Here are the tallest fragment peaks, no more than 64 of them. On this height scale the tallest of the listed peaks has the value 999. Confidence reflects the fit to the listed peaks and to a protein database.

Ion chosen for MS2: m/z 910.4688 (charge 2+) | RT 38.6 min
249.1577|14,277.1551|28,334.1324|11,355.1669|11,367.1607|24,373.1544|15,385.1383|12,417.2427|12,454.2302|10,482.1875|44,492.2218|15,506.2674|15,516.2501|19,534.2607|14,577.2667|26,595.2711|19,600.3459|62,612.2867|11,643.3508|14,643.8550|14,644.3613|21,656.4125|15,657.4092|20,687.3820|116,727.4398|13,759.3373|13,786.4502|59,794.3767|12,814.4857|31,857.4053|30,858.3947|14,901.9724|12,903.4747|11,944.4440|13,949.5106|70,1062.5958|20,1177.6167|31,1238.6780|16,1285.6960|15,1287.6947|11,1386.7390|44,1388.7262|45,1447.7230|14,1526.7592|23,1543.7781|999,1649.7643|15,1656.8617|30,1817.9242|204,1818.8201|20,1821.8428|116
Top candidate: YLPGPDDIYVSPSQIR
Probability: 0.99
Elemental formula: C83H126N20O26
Precursor mass error: +4.3 ppm
Matched intensity: 63%
Cleavages seen: 8 of 15
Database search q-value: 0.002
Source protein: Transcription termination factor Rho (rho, A0A0H3CG88)
Protein's organism: Caulobacter vibrioides
Specificity: one end was not made by the enzyme
Residues the ladder does not order: P3-D6, P12-R16
Ion assignments: 600.3459: y5, 687.3820: y6, 786.4502: y7, 949.5106: y8, 1062.5958: y9, 1177.6167: y10, 1543.7781: y14, 1656.8617: y15, 277.1551: b2, 1526.7592: y14-NH3, 249.1577: a2, 367.1607: PGPD internal, 385.1383: GPDD internal, 482.1875: PGPDD internal, 595.2711: PGPDDI internal

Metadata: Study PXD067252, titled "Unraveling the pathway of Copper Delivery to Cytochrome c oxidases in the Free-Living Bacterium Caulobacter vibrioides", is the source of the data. Taxonomy: Caulobacter vibrioides NA1000. Sample details: strain: NA1000; material: whole cells. Cleavage enzyme: trypsin. The instrument was timsTOF Pro.